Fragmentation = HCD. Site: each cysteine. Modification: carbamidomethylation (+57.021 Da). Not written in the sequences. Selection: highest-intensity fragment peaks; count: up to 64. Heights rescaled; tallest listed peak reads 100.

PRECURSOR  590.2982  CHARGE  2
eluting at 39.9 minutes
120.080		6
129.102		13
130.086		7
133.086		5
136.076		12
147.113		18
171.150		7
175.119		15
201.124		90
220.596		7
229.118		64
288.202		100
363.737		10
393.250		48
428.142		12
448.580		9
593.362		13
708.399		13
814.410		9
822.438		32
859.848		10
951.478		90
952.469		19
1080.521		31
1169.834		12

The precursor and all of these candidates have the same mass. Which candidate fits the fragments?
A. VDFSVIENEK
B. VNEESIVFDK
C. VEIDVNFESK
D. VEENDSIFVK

Answer: D
Matched b and y fragment ions: 2 for A, 3 for B, 4 for C and 8 for D.

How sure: secure
Peak identities: 951.48 = y8+, 201.12 = a2+, 229.12 = b2+, 393.25 = y3+, 822.44 = y7+, 1080.52 = y9+, 147.11 = y1+, 593.36 = y5+, 708.40 = y6+, 129.10 = y1-H2O+, 130.09 = y1-NH3+, 120.08 = F immonium